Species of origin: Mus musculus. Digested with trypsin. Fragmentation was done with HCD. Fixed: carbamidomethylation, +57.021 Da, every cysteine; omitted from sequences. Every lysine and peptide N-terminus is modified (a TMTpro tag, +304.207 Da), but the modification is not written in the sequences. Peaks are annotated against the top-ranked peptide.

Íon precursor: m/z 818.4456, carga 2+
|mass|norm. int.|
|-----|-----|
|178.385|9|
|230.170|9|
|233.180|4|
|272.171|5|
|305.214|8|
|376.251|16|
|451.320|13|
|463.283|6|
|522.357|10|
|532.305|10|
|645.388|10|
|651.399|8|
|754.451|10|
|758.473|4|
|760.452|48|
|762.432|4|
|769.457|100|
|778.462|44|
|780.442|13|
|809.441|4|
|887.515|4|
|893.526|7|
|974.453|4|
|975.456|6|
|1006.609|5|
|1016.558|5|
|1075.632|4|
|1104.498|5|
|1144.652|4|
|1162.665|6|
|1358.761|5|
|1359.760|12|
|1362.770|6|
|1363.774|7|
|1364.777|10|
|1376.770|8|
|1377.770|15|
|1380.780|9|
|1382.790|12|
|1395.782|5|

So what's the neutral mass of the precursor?
1634.877 Da, i.e. (m/z − 1.00728) × 2.

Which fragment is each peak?
y1 at 451.320, y2 at 522.357, y3 at 651.399, y4 at 780.442, y5 at 893.526, y6 at 1006.609, b1 at 376.251, b2 at 463.283, y4-H2O at 762.432, y7-H3PO4 at 1075.632, y8-H3PO4 at 1162.665, b3-H3PO4 at 532.305, b4-H3PO4 at 645.388, b5-H3PO4 at 758.473, b6-H3PO4 at 887.515, b7-H3PO4 at 1016.558, p-H3PO4 2+ at 769.457, p-H2O 2+ at 809.441, cleaved tag at 305.214

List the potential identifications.
1) ASS[Phospho]LIEEAK (confidence 98%)

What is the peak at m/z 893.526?
The peak at m/z 893.526 comes from y5, that is, the last 5 residues (IEEAK), charge 1+.

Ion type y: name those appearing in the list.
y1, y2, y3, y4, y5 and y6.